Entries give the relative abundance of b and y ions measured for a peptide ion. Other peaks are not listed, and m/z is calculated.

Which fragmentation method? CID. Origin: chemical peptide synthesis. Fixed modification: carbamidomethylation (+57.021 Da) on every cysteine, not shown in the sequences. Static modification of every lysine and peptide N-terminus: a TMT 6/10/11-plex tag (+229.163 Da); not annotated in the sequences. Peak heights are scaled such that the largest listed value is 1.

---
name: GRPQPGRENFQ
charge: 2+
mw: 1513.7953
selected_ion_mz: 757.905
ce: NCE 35
mz_values: [287.192,294.145,411.743,443.293,489.793,537.230,540.346,554.315,611.336,614.813,668.404,684.870,750.353,822.478,847.406,975.464,1072.517]
intensity_values: [0.03,0.02,0.03,0.34,0.24,0.05,0.07,0.28,0.53,0.07,0.24,0.74,0.95,0.07,0.28,0.02,1.00]
assignment: ["b1+","y2+","b6++","b2+","b7++","y4+","b3+","b8++","b9++","y10++","b4+","b10++","y6+","b6+","y7+","y8+","y9+"]

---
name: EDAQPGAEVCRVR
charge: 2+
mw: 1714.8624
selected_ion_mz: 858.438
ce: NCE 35
mz_values: [274.187,359.213,430.288,474.240,522.274,545.277,586.304,590.319,621.822,673.335,679.336,689.388,721.848,770.388,771.383,818.430,827.410,898.447,946.489,1027.489,1043.542,1126.558,1171.600,1242.637,1286.588,1357.664,1442.690,1541.758]
intensity_values: [0.02,0.07,0.01,0.51,0.08,0.08,0.01,0.02,1.00,0.35,0.28,0.08,0.07,0.04,0.12,0.05,0.13,0.04,0.01,0.18,0.14,0.04,0.02,0.25,0.01,0.03,0.02,0.06]
assignment: ["y2+","b1+","y3+","b2+","y9++","b3+","y10++","y4+","y11++","b4+","y12++","y5+","b11++","b5+","b12++","y6+","b6+","b7+","y8+","b8+","y9+","b9+","y10+","y11+","b10+","y12+","b11+","b12+"]

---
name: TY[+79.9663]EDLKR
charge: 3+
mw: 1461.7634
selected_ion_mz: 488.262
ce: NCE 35
mz_values: [175.119,266.692,323.234,331.218,380.748,445.269,566.784,574.248,644.833,645.461,703.290,818.317,931.401]
intensity_values: [0.09,0.04,1.00,0.05,0.16,0.05,0.01,0.02,0.41,0.09,0.06,0.38,0.01]
assignment: ["y1+","y2++","y3++","b1+","y4++","y5++","y6++","b2+","b6++","y3+","b3+","b4+","b5+"]

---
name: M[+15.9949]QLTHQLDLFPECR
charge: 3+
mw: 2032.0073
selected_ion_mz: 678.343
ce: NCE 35
mz_values: [335.150,377.206,428.731,464.192,492.760,505.264,549.302,561.245,589.287,606.816,618.348,657.817,663.358,708.313,719.396,736.892,764.882,785.418,821.397,828.912,849.940,856.455,929.955,936.424,1049.508,1177.567]
intensity_values: [0.08,0.02,0.08,0.01,0.30,0.02,0.01,0.26,0.02,0.28,0.03,1.00,0.17,0.14,0.07,0.11,0.01,0.01,0.13,0.05,0.05,0.08,0.04,0.18,0.13,0.04]
assignment: ["y2+","b1+","b5++","y3+","b6++","b2+","b7++","y4+","y9++","b8++","b3+","y10++","b9++","y5+","b4+","b10++","y12++","b11++","y6+","y13++","b12++","b5+","b13++","y7+","y8+","y9+"]

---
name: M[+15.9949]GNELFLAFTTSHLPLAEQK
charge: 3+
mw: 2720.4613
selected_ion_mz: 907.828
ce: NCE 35
mz_values: [376.276,377.206,457.779,504.334,582.851,626.367,633.377,676.890,677.313,704.414,727.414,790.397,800.948,817.498,836.467,847.924,893.009,914.551,937.465,952.993,966.543,1009.535,1023.085,1027.635,1045.053,1050.549,1087.607,1109.574,1121.586,1144.628,1164.694,1173.139,1173.604,1251.726,1268.655,1352.774,1369.702,1453.821,1470.750,1557.782]
intensity_values: [0.18,0.04,0.04,0.13,0.04,0.04,0.11,0.04,0.07,0.16,0.09,0.09,0.07,0.11,0.07,0.27,0.09,1.00,0.09,0.02,0.04,0.09,0.02,0.27,0.09,0.09,0.07,0.09,0.11,0.02,0.11,0.04,0.09,0.09,0.07,0.04,0.02,0.04,0.04,0.04]
assignment: ["y1+","b1+","y6++","y2+","y8++","y9++","y3+","y10++","b4+","y4+","y11++","b5+","y12++","y5+","y13++","b13++","y14++","y6+","b6+","b15++","y15++","b16++","y16++","y7+","b17++","b7+","y17++","b18++","b8+","y18++","y8+","y19++","b19++","y9+","b9+","y10+","b10+","y11+","b11+","b12+"]

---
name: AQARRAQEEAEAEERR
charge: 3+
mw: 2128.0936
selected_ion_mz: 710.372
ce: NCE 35
mz_values: [331.220,406.756,442.275,460.263,506.304,570.825,623.787,635.347,656.404,660.342,670.865,735.387,737.356,770.905,815.406,835.426,860.422,899.948,977.998,989.465]
intensity_values: [0.04,0.02,0.04,0.04,0.04,0.17,0.04,0.22,0.06,0.09,0.15,0.22,0.02,0.04,0.04,0.46,0.04,0.54,1.00,0.04]
assignment: ["y2+","b5++","b6++","y3+","b7++","b8++","y10++","b9++","b4+","y5+","b10++","b11++","y12++","b12++","y13++","b13++","y7+","b14++","b15++","y8+"]

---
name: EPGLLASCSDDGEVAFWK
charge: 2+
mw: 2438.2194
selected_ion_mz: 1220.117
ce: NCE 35
mz_values: [359.213,376.276,456.266,513.287,562.355,626.371,709.423,739.455,771.858,780.461,810.492,879.529,897.524,1008.572,1041.014,1057.555,1065.593,1144.587,1180.620,1259.614,1295.647,1374.641,1382.679,1431.662,1542.710,1560.705,1629.742,1659.773,1700.779,1730.810,1813.863,1877.879,1983.968]
intensity_values: [0.09,0.19,0.01,0.02,0.24,0.16,0.22,0.22,0.02,0.23,0.23,0.19,0.04,0.05,0.37,0.06,1.00,0.07,0.48,0.44,0.10,0.69,0.12,0.04,0.14,0.18,0.36,0.14,0.23,0.10,0.11,0.21,0.01]
assignment: ["b1+","y1+","b2+","b3+","y2+","b4+","y3+","b5+","y11++","y4+","b6+","y5+","b7+","y6+","y17++","b8+","y7+","b9+","y8+","b10+","y9+","b11+","y10+","b12+","y11+","b13+","y12+","b14+","y13+","b15+","y14+","b16+","y16+"]